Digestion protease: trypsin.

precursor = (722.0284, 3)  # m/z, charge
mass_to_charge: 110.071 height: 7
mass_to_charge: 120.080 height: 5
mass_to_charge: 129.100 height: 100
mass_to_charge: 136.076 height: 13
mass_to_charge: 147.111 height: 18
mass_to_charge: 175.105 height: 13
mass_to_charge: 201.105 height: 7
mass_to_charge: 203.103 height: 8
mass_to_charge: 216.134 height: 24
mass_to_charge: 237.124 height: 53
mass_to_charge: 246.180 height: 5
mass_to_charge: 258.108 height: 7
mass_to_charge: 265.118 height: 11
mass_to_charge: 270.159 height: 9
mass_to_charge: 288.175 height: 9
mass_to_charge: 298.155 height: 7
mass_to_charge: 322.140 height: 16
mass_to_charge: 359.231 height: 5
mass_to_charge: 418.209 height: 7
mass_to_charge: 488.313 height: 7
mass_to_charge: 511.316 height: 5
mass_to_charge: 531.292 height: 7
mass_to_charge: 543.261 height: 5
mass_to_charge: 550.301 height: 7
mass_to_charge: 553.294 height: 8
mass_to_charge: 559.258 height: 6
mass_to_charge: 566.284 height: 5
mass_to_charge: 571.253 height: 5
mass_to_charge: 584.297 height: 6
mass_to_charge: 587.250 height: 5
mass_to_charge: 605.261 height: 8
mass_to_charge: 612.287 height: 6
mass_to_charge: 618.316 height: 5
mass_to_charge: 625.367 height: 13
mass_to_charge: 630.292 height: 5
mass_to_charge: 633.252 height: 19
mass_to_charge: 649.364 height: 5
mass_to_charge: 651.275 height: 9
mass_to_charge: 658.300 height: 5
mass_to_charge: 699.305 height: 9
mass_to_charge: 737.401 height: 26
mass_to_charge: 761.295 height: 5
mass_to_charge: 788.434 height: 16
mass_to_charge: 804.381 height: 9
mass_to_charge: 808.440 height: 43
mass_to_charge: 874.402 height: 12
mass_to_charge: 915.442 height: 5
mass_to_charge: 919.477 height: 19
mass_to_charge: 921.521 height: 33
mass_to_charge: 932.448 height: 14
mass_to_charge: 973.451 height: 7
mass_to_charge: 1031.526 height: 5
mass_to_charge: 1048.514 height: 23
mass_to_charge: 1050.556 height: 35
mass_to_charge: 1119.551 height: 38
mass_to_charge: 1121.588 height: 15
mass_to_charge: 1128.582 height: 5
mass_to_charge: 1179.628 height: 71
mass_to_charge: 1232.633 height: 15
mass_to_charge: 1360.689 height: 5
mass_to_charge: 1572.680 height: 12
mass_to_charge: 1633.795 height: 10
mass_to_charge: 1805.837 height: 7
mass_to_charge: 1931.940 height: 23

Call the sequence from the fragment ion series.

With a charge of 3+, the precursor at m/z 722.0284 amounts to 2163.063 Da as a neutral molecule.

Beginning at water plus a proton (19.018), read the y ions from the C-terminus:
y1 147.111: +128.093 = K
y2 246.180: +99.069 = V
y4 488.313: +242.133 = tentatively E + L/I, or K + N, order unknown
y5 625.367: +137.054 = H
y6 788.434: +163.067 = Y
y7 919.477: +131.043 = M
y8 1048.514: +129.037 = E
y9 1119.551: +71.037 = A
y10 1232.633: +113.082 = L/I
y11 1360.689: +128.056 = Q
y 1633.795: +273.106 = tentatively S + W, order unknown
What is left from the last y ion to MH+: 530.28 = residues not identified by this step

b-ion series, N-terminus onward, starting at 1.007 (a proton):
b2 216.134: +215.127 = tentatively K + S, order unknown
b 418.209: +202.075 = tentatively A + M, or C + V, or D + S, order unknown
b 531.292: +113.083 = L/I
b 618.316: +87.024 = S
b 804.381: +186.065 = tentatively W, or A + D, or E + G, order unknown
b 932.448: +128.067 = Q
b 1805.837: +873.389 = residues not identified by this step
Final b -> MH+ less water: 340.22 = residues not identified by this step

b 1805.837 plus y 488.313 differs from the neutral mass plus two protons by 129.07 = E
b 1805.837 plus y 246.180 differs from the neutral mass plus two protons by 113.06 = L/I

These singly charged ions give only part of the sequence: <215.127><202.075>LS<186.065>QLAEMYHELVK. Each L may be isoleucine.

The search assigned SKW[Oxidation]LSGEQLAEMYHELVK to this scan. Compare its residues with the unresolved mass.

SK weighs 215.127, for the gap of 215.127.
W[Oxidation] weighs 202.074, for the gap of 202.075.
GE weighs 186.064, for the gap of 186.065.
Peptide mass: 2163.067 Da (calculated).

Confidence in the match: 0.90
Annotation: 110.071: H immonium, 136.076: Y immonium, 147.111: y1, 216.134: b2, 246.180: y2, 418.209: b3, 488.313: y4, 531.292: b4, 618.316: b5, 625.367: y5, 788.434: y6, 804.381: b7, 919.477: y7, 932.448: b8, 1048.514: y8, 1119.551: y9, 1232.633: y10, 1360.689: y11, 1633.795: y14, 1805.837: b15, 1931.940: y16-NH3